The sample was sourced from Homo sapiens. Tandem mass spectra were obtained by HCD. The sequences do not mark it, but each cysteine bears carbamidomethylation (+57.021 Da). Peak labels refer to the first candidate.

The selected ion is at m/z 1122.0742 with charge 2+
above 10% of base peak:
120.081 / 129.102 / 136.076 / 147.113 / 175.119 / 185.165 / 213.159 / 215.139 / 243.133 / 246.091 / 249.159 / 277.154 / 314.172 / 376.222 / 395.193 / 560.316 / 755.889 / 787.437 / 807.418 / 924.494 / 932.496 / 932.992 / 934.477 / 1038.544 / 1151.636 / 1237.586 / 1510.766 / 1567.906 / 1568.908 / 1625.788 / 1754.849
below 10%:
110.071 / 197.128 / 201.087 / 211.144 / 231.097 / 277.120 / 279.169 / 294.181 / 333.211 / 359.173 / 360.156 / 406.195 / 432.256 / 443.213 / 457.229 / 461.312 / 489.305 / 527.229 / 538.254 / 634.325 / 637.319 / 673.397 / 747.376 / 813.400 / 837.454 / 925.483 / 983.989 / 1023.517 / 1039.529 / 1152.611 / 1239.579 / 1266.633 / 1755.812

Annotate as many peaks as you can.
175.119 y1 +R | 432.256 y4 +GLS | 560.316 y6 +GA | 673.397 y7 +L | 787.437 y8 +N | 924.494 y9 +H | 1038.544 y10 +N | 1151.636 y11 +L | 1266.633 y12 +D | 1510.766 y14 +PF | 755.889 y14^2+ | 1625.788 y15 +D | 813.400 y15^2+ | 1754.849 y16 +E | 934.477 y17^2+ +I | 983.989 y18^2+ +V | 277.154 b2 +YI | 376.222 b3 +V | 489.305 b4 +I | 747.376 y14-NH3^2+ | 249.159 a2 | 461.312 a4 | 185.165 internal IV-CO | 213.159 internal IV | 215.139 internal IE-CO | 243.133 internal IE | 360.156 internal DPF | 457.229 internal VIED | 110.071 imm H | 120.081 imm F | 136.076 imm Y

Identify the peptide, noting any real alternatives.
YIVIEDPFDLNHNLGAGLSR
ID confidence: confident

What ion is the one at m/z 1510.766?
What appears at m/z 1510.766 is y14, namely the last 14 residues (PFDLNHNLGAGLSR), charge 1+.

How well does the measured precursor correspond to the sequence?
Theoretical m/z 1122.0764; mass error -2.0 ppm.

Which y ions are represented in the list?
y1, y4, y6, y7, y8, y9, y10, y11, y12, y14, y15, y16, y17 and y18.

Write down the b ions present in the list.
b2, b3 and b4.